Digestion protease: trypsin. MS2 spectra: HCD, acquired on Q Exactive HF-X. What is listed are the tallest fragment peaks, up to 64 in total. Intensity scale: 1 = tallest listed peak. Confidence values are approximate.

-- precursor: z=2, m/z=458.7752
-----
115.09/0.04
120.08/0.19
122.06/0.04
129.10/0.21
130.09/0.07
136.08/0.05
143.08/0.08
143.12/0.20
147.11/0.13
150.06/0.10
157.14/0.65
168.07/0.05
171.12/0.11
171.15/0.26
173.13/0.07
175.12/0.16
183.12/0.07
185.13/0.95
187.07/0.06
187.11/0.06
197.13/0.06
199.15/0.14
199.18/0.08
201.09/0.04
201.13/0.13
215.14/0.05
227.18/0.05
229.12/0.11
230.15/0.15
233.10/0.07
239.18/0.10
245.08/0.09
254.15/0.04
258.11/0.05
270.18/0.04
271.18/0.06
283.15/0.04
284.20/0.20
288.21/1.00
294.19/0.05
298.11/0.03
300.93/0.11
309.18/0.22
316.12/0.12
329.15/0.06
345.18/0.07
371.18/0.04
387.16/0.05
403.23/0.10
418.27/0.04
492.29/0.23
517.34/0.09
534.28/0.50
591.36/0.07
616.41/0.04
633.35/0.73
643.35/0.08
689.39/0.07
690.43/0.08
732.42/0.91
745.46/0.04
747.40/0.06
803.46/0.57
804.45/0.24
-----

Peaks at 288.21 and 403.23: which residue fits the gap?
Between the peaks lies a gap of 115.02, matching aspartate (D), for which the residue mass is 115.03.

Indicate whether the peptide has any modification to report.
No reportable modification.

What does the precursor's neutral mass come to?
915.536 Da, i.e. (m/z − 1.00728) × 2.

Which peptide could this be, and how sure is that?
IAVVMDLR - 0.99

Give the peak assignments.
175.12 → y1
288.21 → y2
403.23 → y3
534.28 → y4
633.35 → y5
732.42 → y6
803.46 → y7
185.13 → b2
284.20 → b3
271.18 → y2-NH3
157.14 → a2
143.12 → int. AV-CO
171.12 → int. AV
171.15 → int. VV-CO
199.15 → int. VV
201.13 → int. DL-CO
229.12 → int. DL
270.18 → int. AVV
Likely also present: KTAGIGDIVVATVK, charge 3, m/z 457.95; its peaks: y1 147.11, b2 230.15, y4 418.27, y5 517.34, y6 616.41, b7 643.35